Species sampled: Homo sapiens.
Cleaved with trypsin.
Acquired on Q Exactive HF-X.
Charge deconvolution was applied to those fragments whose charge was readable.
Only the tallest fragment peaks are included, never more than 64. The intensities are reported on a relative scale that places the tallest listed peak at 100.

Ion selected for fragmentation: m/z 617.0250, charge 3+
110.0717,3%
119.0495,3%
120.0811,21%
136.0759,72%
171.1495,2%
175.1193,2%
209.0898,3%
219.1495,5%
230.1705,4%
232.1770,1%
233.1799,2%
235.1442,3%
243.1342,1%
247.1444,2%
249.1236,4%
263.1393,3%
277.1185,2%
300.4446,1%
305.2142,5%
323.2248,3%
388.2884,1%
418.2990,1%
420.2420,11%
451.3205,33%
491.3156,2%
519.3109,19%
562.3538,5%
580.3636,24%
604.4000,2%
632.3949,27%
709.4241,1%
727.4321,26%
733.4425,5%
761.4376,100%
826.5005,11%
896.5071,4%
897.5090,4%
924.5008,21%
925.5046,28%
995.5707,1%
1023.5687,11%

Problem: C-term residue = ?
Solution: Lysine (K).

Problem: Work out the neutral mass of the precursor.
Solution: 1848.053 Da, i.e. (m/z − 1.00728) × 3.

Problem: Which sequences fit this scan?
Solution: [TMTpro]-DVLEYVVFEK[TMTpro], probability 0.99

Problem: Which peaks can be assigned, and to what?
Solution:
451.3205	y1
580.3636	y2
727.4321	y3
826.5005	y4
420.2420	b1
519.3109	b2
632.3949	b3
761.4376	b4
924.5008	b5
1023.5687	b6
562.3538	y2-H2O
709.4241	y3-H2O
491.3156	a2
604.4000	a3
733.4425	a4
896.5071	a5
995.5707	a6
219.1495	int(VF-CO)
235.1442	int(YV-CO)
243.1342	int(LE)
247.1444	int(VF)
249.1236	int(FE-CO)
263.1393	int(YV)
277.1185	int(FE)
120.0811	F immonium
136.0759	Y immonium
305.2142	whole tag

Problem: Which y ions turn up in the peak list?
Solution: y1, y2, y3 and y4.

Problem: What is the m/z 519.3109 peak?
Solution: Identity of m/z 519.3109: b2 - the first 2 residues (DV), charge 1+.